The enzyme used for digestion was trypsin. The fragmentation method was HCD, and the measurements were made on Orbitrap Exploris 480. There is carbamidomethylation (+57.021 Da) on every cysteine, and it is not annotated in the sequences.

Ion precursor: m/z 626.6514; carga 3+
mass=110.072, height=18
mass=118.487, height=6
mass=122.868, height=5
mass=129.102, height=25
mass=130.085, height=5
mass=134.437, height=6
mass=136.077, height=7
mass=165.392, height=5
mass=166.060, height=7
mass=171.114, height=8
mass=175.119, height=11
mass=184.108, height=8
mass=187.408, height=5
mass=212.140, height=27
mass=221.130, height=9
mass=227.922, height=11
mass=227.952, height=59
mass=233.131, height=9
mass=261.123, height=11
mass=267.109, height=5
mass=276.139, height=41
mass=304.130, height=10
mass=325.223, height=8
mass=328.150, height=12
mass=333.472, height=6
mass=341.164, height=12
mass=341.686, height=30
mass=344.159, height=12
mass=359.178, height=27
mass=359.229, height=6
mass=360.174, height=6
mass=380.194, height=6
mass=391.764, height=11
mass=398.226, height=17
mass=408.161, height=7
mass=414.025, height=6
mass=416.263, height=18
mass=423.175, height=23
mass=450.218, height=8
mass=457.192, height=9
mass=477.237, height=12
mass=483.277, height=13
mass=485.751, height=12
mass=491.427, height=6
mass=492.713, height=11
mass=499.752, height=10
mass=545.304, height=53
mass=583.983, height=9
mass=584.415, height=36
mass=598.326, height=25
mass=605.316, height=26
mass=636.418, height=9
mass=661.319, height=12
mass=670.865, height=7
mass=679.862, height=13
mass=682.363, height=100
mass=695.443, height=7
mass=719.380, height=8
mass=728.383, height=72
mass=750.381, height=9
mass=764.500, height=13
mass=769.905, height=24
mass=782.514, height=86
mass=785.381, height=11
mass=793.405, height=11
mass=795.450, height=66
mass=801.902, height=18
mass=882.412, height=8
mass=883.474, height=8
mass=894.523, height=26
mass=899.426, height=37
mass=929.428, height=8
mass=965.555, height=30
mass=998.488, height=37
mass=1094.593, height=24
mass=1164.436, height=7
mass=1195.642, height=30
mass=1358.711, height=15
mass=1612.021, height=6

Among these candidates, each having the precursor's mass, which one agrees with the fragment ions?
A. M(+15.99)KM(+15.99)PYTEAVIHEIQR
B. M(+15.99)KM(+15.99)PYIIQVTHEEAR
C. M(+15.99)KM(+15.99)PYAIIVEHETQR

Answer: A

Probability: 0.90
Explained peaks:
imm. H 110.07
imm. Y 136.08
int AV 171.11
y1+ 175.12
b2-CH4SO+ 212.14
int PY-CO 233.13
int PY 261.12
int HE 267.11
b2+ 276.14
y5++ 341.69
b3-CH4SO+ 359.18
int IHE 380.19
y6++ 398.23
int M(+15.99)PY 408.16
y3+ 416.26
b3+ 423.18
b7++ 457.19
y8++ 483.28
b8++ 492.71
y4+ 545.30
y10++ 598.33
precursor-CH4SO+++ 605.32
int PYTEAV 661.32
y11++ 679.86
y5+ 682.36
y12-H2O++ 719.38
y12++ 728.38
y13-CH4SO++ 769.91
y6+ 795.45
y13++ 801.90
y7+ 894.52
y8+ 965.56
y9+ 1094.59
y10+ 1195.64
y11+ 1358.71
Probably co-isolated: DGLQNEKNVVPTPVKIK, charge 3, m/z 627.03; its peaks: y5+ 584.42, y7+ 782.51, b7+ 785.38, b8+ 899.43, b9+ 998.49